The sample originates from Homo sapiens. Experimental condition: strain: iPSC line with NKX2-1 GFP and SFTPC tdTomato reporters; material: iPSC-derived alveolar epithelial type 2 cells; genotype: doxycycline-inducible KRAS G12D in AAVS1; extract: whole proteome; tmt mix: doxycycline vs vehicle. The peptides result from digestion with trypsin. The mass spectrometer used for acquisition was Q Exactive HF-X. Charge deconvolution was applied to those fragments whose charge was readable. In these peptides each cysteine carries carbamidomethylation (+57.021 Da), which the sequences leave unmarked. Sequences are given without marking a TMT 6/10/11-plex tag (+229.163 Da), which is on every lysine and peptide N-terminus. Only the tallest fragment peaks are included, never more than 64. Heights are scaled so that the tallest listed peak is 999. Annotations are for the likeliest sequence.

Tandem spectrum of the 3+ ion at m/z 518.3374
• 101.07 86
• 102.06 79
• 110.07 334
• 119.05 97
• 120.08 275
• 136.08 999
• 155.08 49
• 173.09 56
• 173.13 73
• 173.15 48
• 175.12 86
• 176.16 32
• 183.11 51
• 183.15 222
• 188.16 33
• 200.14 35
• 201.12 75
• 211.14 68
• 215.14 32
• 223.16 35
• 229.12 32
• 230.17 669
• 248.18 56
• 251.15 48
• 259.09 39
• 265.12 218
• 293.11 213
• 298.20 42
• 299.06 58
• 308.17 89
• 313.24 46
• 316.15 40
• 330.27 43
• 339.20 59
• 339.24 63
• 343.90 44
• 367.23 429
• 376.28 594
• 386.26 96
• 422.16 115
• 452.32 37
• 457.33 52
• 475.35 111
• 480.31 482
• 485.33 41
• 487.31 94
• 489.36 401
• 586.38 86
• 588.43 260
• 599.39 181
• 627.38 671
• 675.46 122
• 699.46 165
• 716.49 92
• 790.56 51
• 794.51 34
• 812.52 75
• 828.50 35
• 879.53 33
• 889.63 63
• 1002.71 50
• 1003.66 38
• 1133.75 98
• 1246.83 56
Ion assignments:
376.28,y1 +K
489.36,y2 +I
588.43,y3 +V
716.49,y4 +Q
367.23,b1 +H
480.31,b2 +L
627.38,b3 +F
699.46,y4-NH3
339.24,a1
452.32,a2
599.39,a3
183.15,PI-CO internal
211.14,PI internal
339.20,PIQ internal
101.07,immonium Q
110.07,immonium H
120.08,immonium F
230.17,intact tag
Leading candidate: HLFPIQVIK, 99%
PTMs: only the fixed ones | Cleavages seen: 7 of 8 | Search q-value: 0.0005 | Protein: WD repeat-containing protein 7 (WDR7, Q9Y4E6) | Species: Homo sapiens | Observed mass: 1551.990 Da